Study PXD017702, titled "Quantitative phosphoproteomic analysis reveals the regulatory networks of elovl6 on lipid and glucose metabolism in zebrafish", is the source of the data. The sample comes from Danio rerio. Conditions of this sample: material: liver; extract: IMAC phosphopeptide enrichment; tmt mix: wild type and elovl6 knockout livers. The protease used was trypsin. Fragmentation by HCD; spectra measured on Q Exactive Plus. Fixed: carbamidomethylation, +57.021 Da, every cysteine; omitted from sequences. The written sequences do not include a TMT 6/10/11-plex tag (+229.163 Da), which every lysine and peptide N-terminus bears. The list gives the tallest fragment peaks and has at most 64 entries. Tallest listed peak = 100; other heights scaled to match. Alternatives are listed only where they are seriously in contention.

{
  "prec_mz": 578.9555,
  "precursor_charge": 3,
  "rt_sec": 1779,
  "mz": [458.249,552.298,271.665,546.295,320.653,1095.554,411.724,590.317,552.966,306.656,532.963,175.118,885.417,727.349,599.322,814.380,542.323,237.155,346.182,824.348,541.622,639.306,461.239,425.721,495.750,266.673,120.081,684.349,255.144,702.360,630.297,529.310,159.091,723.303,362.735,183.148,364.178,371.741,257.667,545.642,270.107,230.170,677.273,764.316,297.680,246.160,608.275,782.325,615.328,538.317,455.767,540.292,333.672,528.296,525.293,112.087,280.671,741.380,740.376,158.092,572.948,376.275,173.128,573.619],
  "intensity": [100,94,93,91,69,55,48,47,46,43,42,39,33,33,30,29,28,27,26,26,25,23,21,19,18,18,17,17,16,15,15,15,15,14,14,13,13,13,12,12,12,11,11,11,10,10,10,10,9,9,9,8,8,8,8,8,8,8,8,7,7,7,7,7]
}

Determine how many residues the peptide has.
Its length is 13 residues.

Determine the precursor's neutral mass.
Applying (m/z − 1.00728) × 3 yields 1733.845 Da.

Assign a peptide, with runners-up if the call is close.
SRS[Phospho]PLASPGDWPR [98%]

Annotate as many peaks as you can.
112.087 (imm(R-NH3)), 158.092 (y1-NH3), 159.091 (imm(W)), 175.118 (y1), 230.170 (cleaved tag), 237.155 (b2^2), 255.144 (y2-NH3), 270.107 (internal-PGD), 271.665 (b3-H3PO4^2), 320.653 (b3^2), 364.178 (y6^2), 425.721 (b5^2), 455.767 (b7-H3PO4^2), 458.249 (y3), 461.239 (b6^2), 495.750 (b7-H2O^2), 542.323 (b3-H3PO4), 546.295 (precursor-H3PO4^3), 572.948 (precursor-H2O^3), 590.317 (b10-H3PO4^2), 630.297 (y5), 639.306 (b10^2), 727.349 (y6), 814.380 (y7), 885.417 (y8), 1095.554 (y10)

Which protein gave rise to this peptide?
Ephexin-1 isoform X1 (ngef, E7FDB4), residues 126 to 138.